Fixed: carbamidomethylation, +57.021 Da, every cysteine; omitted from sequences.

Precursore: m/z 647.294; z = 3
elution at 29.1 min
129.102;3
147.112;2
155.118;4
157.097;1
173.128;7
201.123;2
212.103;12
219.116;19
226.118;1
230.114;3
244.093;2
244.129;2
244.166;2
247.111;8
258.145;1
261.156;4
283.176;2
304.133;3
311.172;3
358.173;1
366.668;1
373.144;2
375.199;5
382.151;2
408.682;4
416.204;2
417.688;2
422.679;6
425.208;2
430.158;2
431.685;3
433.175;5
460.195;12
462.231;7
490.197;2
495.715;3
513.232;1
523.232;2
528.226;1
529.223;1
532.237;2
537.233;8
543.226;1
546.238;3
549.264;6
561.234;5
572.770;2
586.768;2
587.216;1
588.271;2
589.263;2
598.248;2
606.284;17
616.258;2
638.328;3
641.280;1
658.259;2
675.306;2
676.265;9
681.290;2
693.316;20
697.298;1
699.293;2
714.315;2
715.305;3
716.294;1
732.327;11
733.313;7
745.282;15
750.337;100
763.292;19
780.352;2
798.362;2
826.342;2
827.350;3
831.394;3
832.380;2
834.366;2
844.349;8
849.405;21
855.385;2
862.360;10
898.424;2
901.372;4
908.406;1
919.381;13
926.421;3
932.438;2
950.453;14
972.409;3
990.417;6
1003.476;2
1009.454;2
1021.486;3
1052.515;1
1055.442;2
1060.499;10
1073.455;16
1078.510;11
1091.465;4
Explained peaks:
- y1, 147.11
- y2, 261.16
- y3, 375.20
- y4, 462.23
- y5, 549.26
- y6, 606.28
- y7, 693.32
- y8, 750.34
- y9, 849.41
- y9^2, 425.21
- y10, 950.45
- y11, 1021.49
- y12, 1078.51
- b2, 247.11
- b3, 304.13
- b4, 433.18
- b5, 490.20
- b6, 561.23
- b7, 676.27
- b8, 763.29
- b9, 862.36
- b10, 919.38
- b11, 990.42
- b12, 1091.47
- y1-H2O, 129.10
- y2-NH3, 244.13
- y3-NH3, 358.17
- y5-NH3, 532.24
- y6-H2O, 588.27
- y6-NH3, 589.26
- y7-H2O, 675.31
- y8-H2O, 732.33
- y8-NH3, 733.31
- y8-H2O^2, 366.67
- y9-H2O, 831.39
- y9-NH3, 832.38
- y9-H2O^2, 416.20
- y10-H2O, 932.44
- y11-H2O, 1003.48
- y12-H2O, 1060.50
- b6-H2O, 543.23
- b8-CH4SO, 699.29
- b8-H2O, 745.28
- b9-CH4SO, 798.36
- b9-H2O, 844.35
- b10-CH4SO, 855.39
- b10-H2O, 901.37
- b11-CH4SO, 926.42
- b11-H2O, 972.41
- b12-H2O, 1073.46
- a2, 219.12
- a9, 834.37
- internal-VG, 157.10
- internal-TV-CO, 173.13
- internal-TV, 201.12
- internal-GAT-H2O, 212.10
- internal-GAT, 230.11
- internal-GEG, 244.09
- internal-TVG, 258.15
Proposed sequence: M[+15.9949]VGEGADSVGATVGSGSSNNK, probability 0.99
Formula: C75H126N24O34S
Monoisotopic mass: 1938.8589 Da
Backbone bonds with an ion: 19 of 20
Protein: Uncharacterized protein (KIW84_071019, A0A9D4VH92)
Taxon: Pisum sativum
Neutral mass: 1938.860 Da

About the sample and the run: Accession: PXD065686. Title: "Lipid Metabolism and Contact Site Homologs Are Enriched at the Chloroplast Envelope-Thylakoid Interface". The sample derives from Lathyrus oleraceus. Conditions of this sample: material: chloroplast membrane fraction; extract: sucrose gradient membrane fraction, in-gel tryptic digest. Digestion enzyme: trypsin. The peptides were measured on Orbitrap Eclipse.